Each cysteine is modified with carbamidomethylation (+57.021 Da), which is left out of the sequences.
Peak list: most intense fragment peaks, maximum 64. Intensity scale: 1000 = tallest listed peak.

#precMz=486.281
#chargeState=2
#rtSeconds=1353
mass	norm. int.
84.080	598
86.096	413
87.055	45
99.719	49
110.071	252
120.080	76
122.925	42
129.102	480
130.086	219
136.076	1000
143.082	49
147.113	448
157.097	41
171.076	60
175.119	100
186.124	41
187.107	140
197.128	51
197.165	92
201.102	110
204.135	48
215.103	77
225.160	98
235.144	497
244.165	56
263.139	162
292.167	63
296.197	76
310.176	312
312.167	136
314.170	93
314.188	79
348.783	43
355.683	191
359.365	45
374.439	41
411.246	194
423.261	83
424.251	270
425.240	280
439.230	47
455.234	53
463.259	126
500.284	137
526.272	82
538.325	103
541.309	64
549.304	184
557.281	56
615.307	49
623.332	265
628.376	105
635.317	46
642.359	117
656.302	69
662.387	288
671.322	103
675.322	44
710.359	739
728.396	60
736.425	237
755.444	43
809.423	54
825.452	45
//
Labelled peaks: 147.113 is y1+ | 310.176 is y2+ | 423.261 is y3+ | 292.167 is b2+ | 549.304 is b4+ | 662.387 is b5+ | 825.452 is b6+ | 129.102 is y1-H2O+ | 130.086 is y1-NH3+ | 84.080 is K-NH3 immonium | 86.096 is L/I immonium | 136.076 is Y immonium
Top hit: YKKEIYK
Chance of being right: 90%
Modifications: none
Formula: C47H74N10O12
Intensity explained: 40%
Cleavages seen: 4 of 6
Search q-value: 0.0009
Protein match: Phosphoadenosine phosphosulfate reductase (D2S45_11275, A0A3R7XK58)
Position in protein: 486-492
Protein's organism: Prevotella intermedia
Order not shown by the fragments: Y1-K2, K3-E4

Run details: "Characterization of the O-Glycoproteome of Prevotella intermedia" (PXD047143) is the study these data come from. Organism of origin: Prevotella intermedia ATCC 25611 = DSM 20706. Recorded for this sample: strain: ATCC 25611. The peptides come from proteins digested with trypsin. Instrument = Orbitrap Fusion Lumos.